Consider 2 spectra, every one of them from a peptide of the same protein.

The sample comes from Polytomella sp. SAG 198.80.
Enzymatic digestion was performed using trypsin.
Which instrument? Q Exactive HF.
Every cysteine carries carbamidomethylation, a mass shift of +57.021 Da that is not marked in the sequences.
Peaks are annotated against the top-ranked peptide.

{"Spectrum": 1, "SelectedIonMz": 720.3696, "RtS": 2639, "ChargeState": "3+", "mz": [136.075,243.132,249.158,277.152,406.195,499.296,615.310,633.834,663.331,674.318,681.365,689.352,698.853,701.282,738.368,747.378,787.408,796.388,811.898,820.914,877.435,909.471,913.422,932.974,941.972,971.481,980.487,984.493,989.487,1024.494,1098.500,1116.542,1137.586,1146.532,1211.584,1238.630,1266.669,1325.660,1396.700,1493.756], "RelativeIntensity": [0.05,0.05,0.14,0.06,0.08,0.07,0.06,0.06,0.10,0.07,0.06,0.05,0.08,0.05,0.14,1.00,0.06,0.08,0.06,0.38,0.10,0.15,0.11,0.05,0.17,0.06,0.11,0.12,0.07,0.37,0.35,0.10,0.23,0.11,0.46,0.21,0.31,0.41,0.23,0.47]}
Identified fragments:
ion	m/z
imm. Y	136.075
int IE	243.132
a(2)	249.158
b(2)	277.152
b(3)	406.195
y(11)++	663.331
y(5)	681.365
y(12)++	698.853
y(13)-H2O++	738.368
y(13)++	747.378
y(6)	796.388
y(14)-H2O++	811.898
y(14)++	820.914
y(7)	909.471
y(16)-H2O++	932.974
y(16)++	941.972
y(8)	1024.494
y(9)	1137.586
y(10)	1238.630
y(11)	1325.660
y(12)	1396.700
y(13)	1493.756
Interpretation: YIELFPASTIDIDRYQSK - very high, 99%

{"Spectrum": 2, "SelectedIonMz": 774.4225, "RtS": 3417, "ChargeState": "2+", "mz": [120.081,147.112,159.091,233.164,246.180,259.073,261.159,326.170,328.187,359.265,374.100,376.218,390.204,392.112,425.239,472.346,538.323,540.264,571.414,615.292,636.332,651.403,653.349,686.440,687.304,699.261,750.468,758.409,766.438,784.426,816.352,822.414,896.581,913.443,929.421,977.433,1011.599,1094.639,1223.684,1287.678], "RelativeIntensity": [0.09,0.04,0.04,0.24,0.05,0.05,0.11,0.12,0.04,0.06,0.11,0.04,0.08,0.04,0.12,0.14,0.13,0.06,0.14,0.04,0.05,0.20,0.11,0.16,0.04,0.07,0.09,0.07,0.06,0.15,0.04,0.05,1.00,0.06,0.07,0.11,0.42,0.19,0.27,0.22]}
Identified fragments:
ion	m/z
imm. F	120.081
y(1)	147.112
a(2)	233.164
y(2)	246.180
b(2)	261.159
int DPL	326.170
int LDV	328.187
y(3)	359.265
int EM[+15.9949]D-H2O	374.100
b(3)	390.204
int EM[+15.9949]D	392.112
int PLDV	425.239
y(4)	472.346
int PLDVL	538.323
y(5)	571.414
int PLDVLL	651.403
y(6)	686.440
y(8)	896.581
b(8)	977.433
y(9)	1011.599
y(10)-CH4SO	1094.639
y(11)-CH4SO	1223.684
y(11)	1287.678
Interpretation: FLEM[+15.9949]DPLDVLLVK - very high, 99%

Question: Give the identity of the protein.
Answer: RRM domain-containing protein (PPAR00522_LOCUS14983, A0A7S0V9I8, Polytomella parva).

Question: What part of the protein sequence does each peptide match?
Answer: FLEMDPLDVLLVK (47-59), YIELFPASTIDIDRYQSK (246-263).

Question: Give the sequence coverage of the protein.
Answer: They cover 31 of 274 residues (11%).